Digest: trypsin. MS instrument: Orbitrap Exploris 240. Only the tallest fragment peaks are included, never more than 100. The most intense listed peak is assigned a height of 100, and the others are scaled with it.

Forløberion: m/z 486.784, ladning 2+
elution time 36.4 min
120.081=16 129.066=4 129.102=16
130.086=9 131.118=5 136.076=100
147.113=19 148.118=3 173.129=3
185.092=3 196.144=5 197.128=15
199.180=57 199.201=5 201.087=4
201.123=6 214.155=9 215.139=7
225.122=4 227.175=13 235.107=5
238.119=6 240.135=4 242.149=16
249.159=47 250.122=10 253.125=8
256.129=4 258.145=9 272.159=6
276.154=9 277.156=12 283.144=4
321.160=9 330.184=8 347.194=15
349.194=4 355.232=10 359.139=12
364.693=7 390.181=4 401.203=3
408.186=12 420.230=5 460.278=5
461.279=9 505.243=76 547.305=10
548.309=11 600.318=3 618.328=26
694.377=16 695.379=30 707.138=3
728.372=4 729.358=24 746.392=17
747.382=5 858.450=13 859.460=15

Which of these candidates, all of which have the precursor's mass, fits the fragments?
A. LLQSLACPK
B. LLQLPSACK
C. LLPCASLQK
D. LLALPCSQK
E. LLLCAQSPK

LLQLPSACK, candidate B. Count of matched b and y ions: 6 for A, 11 for B, 4 for C, 4 for D and 4 for E.

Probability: 99%
Peak annotations: 129.102 (y1-H2O) | 130.086 (y1-NH3) | 147.113 (y1) | 185.092 (internal PS) | 199.180 (a2) | 214.155 (internal LQ-CO) | 227.175 (b2) | 238.119 (internal PSA-H2O) | 242.149 (internal LQ) | 250.122 (y2) | 253.125 (y5^2) | 256.129 (internal PSA) | 321.160 (y3) | 355.232 (b3) | 359.139 (internal PSAC) | 364.693 (y7-H2O^2) | 390.181 (y4-H2O) | 408.186 (y4) | 505.243 (y5) | 600.318 (y6-H2O) | 618.328 (y6) | 728.372 (y7-H2O) | 729.358 (y7-NH3) | 746.392 (y7) | 859.460 (y8)